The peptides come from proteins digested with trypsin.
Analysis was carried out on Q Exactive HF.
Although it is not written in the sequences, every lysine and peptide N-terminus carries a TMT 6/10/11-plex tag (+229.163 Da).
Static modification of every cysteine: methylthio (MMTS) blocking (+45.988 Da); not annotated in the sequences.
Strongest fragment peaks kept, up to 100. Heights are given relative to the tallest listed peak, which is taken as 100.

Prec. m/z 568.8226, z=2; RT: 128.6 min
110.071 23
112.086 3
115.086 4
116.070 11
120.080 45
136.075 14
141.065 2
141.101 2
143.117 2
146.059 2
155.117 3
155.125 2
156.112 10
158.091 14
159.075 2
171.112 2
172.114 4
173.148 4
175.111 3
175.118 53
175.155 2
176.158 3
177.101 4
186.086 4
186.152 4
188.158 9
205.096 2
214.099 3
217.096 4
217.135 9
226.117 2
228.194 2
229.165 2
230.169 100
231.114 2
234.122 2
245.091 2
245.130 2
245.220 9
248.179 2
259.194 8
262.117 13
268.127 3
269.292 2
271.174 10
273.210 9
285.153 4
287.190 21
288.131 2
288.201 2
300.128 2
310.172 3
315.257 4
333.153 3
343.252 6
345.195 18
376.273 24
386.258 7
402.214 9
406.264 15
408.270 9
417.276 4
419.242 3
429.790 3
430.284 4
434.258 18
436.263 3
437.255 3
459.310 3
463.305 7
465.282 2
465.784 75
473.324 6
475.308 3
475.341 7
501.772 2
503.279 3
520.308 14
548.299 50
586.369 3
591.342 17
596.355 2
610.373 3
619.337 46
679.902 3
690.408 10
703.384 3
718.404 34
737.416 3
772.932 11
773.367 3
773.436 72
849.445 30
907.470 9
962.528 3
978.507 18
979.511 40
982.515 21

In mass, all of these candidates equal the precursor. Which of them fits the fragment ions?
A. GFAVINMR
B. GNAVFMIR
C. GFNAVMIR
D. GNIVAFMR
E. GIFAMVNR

Option C. Looking at matched b and y ions, we get 5 for A, 7 for B, 11 for C, 3 for D and 3 for E.

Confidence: very strong, 99%
Fragment ions:
112.086 R-NH3 immonium
120.080 F immonium
158.091 y1-NH3
175.118 y1
230.169 cleaved tag
259.194 a1
271.174 y2-NH3
285.153 internal-NAV
287.190 b1
288.201 y2
333.153 internal-FNA
402.214 y3-NH3
406.264 a2
419.242 y3
434.258 b2
520.308 a3
548.299 b3
591.342 a4
619.337 b4
690.408 a5
703.384 y6
718.404 b5
849.445 b6
962.528 b7